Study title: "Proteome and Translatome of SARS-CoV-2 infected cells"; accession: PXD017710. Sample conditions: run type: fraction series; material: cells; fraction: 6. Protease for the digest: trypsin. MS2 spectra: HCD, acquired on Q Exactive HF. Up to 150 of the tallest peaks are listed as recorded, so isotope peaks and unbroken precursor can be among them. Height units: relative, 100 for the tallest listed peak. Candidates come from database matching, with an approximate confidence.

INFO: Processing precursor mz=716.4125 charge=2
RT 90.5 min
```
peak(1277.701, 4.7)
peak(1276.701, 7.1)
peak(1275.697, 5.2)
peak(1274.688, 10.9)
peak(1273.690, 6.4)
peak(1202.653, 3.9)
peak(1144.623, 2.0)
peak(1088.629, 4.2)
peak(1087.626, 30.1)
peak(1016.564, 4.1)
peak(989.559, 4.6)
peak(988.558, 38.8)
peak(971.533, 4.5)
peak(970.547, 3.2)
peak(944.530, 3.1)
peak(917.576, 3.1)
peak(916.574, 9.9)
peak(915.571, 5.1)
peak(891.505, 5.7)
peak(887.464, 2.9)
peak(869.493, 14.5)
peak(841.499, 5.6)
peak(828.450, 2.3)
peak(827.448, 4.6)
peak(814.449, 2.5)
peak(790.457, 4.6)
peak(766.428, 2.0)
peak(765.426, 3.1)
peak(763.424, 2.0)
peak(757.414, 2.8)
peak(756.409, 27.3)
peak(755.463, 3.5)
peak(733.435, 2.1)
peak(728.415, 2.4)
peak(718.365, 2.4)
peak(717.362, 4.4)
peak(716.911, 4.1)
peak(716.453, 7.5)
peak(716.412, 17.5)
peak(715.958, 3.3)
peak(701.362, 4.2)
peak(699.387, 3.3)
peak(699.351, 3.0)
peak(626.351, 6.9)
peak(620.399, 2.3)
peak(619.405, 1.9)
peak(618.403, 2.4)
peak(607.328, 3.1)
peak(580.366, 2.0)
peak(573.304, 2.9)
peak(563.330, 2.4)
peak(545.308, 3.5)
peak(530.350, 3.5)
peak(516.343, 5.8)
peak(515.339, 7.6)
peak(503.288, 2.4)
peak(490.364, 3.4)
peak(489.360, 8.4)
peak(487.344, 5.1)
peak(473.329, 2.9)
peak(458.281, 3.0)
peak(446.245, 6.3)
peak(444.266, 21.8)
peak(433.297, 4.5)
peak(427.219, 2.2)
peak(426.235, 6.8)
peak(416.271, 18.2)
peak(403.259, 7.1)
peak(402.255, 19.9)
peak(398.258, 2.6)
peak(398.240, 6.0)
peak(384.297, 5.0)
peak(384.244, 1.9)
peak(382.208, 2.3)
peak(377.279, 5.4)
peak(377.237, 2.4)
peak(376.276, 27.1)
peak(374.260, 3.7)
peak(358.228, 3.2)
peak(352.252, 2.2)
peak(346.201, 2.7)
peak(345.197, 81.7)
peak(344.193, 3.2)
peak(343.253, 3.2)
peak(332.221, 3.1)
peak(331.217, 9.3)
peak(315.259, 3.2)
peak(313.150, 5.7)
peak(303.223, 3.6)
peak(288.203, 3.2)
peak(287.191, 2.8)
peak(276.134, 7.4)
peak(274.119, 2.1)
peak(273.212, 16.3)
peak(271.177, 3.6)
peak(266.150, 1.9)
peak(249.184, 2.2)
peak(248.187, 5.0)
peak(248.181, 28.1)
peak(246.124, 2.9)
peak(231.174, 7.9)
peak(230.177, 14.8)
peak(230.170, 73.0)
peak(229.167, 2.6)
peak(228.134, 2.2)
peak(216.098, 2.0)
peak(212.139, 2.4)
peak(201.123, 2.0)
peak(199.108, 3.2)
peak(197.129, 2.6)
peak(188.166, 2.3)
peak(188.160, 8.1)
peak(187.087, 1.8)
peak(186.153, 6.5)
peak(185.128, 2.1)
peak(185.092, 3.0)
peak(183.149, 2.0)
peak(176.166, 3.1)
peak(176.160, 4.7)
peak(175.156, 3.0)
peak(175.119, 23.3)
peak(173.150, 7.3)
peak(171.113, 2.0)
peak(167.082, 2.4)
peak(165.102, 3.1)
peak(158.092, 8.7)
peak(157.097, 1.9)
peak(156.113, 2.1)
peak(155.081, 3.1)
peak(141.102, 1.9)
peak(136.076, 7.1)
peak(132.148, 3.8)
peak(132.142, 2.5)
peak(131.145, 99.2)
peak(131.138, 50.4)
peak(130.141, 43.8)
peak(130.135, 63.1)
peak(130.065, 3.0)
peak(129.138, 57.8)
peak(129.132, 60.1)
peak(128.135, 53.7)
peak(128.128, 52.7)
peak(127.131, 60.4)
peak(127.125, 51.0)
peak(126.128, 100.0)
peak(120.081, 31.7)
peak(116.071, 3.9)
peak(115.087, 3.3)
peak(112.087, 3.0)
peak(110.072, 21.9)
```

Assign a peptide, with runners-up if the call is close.
(+229.16)-DVPTGGIFQLR (almost certain, 99%)

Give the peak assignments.
y1 (175.119), y2 (288.203), y4 (563.330), y6 (733.435), y7 (790.457), y8 (891.505), y9 (988.558), y10 (1087.626), b1 (345.197), b2 (444.266), b5 (699.387), b6 (756.409), b7 (869.493), b8 (1016.564), b9 (1144.623), y1-17 (158.092), y2-17 (271.177), y9-18 (970.547), y9-17 (971.533), a2 (416.271), a6 (728.415), a7 (841.499), precursor^2+ (716.412), internal TGG (216.098), internal GGI (228.134), internal PTGG (313.150), internal PTGGI (426.235), internal PTGGIF (573.304), immonium R-17 (112.087), immonium F (120.081), cleaved tag (230.170), tag reporter (126.128), tag reporter (127.125), tag reporter (127.131), tag reporter (128.128), tag reporter (128.135), tag reporter (129.132), tag reporter (129.138), tag reporter (130.135), tag reporter (130.141), tag reporter (131.138), tag reporter (131.145), tag reporter iso1 (132.142), tag reporter iso1 (132.148), cleaved tag iso1 (231.174), b1 iso1 (346.201), precursor^2+ iso1 (716.911), b6 iso1 (757.414), y9 iso1 (989.559), y10 iso1 (1088.629)

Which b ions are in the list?
b1, b2, b5, b6, b7, b8 and b9.

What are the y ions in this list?
y1, y2, y4, y6, y7, y8, y9 and y10.